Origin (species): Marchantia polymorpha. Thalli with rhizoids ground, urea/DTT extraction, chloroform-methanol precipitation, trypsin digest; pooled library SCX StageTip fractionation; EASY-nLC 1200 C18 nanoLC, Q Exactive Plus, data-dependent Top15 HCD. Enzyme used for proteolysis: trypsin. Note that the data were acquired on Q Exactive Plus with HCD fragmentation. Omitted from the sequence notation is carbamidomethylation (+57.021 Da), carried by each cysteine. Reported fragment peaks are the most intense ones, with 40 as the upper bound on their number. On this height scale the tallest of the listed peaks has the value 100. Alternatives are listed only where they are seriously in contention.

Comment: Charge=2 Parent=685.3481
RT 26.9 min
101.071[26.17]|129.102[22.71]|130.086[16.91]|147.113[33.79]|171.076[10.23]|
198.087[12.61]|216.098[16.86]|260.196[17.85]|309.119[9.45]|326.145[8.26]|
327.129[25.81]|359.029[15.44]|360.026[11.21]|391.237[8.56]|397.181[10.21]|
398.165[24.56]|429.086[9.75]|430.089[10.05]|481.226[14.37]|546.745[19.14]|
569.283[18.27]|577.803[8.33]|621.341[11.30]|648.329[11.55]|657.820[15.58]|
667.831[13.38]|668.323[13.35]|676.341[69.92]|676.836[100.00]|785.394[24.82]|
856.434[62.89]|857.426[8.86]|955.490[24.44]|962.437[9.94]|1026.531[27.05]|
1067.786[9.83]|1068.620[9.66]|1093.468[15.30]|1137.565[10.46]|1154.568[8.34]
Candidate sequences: {"QSQAVAHEQMLK": "secure"}
PTMs: none; Explained intensity: 79%; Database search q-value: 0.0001; Order not fixed by the main ion series: Q1-S2, H7-Q9
Fragment annotation:
147.113	y1 +K
260.196	y2 +L
391.237	y3 +M
785.394	y6 +HEQ
856.434	y7 +A
955.490	y8 +V
1026.531	y9 +A
577.803	y10^2+ +Q
216.098	b2 +QS
129.102	y1-H2O
130.086	y1-NH3
1137.565	y10-NH3
569.283	y10-NH3^2+
198.087	b2-H2O
326.145	b3-H2O
327.129	b3-NH3
397.181	b4-H2O
398.165	b4-NH3
962.437	b9-NH3
481.226	b9-H2O^2+
1093.468	b10-NH3
546.745	b10-H2O^2+
101.071	a1
676.341	parent-H2O^2+
676.836	parent-NH3^2+